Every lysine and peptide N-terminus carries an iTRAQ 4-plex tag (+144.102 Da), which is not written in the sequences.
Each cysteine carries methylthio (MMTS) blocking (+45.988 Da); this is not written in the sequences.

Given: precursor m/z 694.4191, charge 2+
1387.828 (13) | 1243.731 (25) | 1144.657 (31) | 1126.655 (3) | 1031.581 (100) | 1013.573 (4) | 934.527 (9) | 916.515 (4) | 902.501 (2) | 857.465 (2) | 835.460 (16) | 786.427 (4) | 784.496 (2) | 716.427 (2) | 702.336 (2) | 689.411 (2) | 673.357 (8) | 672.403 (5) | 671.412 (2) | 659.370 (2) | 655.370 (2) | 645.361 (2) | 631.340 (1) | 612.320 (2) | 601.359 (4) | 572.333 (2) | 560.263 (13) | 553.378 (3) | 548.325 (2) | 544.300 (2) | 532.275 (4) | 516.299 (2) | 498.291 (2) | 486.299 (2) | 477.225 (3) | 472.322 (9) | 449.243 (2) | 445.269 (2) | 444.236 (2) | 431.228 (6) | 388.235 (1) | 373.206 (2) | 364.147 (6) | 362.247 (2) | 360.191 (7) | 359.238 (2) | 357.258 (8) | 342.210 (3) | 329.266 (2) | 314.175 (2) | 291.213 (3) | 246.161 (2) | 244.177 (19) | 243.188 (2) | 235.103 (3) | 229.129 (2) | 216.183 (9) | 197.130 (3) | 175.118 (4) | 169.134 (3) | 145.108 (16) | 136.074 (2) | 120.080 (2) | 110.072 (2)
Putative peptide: VLPVYAEILAR (confident, 99%)
PTMs: only the fixed ones | Molecular formula: C63[13C]3H110N15[15N]O16 | Cleavages seen: 9 of 10 | Source protein: 5-methyltetrahydropteroyltriglutamate--homocysteine methyltransferase (metE, B5ELU7) | Location: 209-219 | Precursor neutral mass: 1386.824 Da
Identified fragments:
* 175.118 = y_1 +R
* 359.238 = y_3 +LA
* 472.322 = y_4 +I
* 601.359 = y_5 +E
* 672.403 = y_6 +A
* 835.460 = y_7 +Y
* 934.527 = y_8 +V
* 1031.581 = y_9 +P
* 516.299 = y_9 2+
* 1144.657 = y_10 +L
* 244.177 = b_1 +V
* 357.258 = b_2 +L
* 553.378 = b_4 +PV
* 916.515 = b_7 +YAE
* 229.129 = y_2-NH3
* 342.210 = y_3-NH3
* 655.370 = y_6-NH3
* 1013.573 = y_9-H2O
* 1126.655 = y_10-H2O
* 216.183 = a_1
* 329.266 = a_2
* 1387.828 = p
* 360.191 = internal PVY
* 364.147 = internal YAE
* 431.228 = internal PVYA
* 560.263 = internal PVYAE
* 136.074 = immonium Y
* 145.108 = whole tag

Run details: The biological material was derived from Acidithiobacillus ferrooxidans ATCC 53993. Sample details: strain: ATCC 53993; material: cells; itraq mix: control (114), adapted to 100 mM CdSO4 (115), 60 min shock in 75 mM CdSO4 (116). Protein digestion was performed with trypsin. The instrument used was TripleTOF 5600.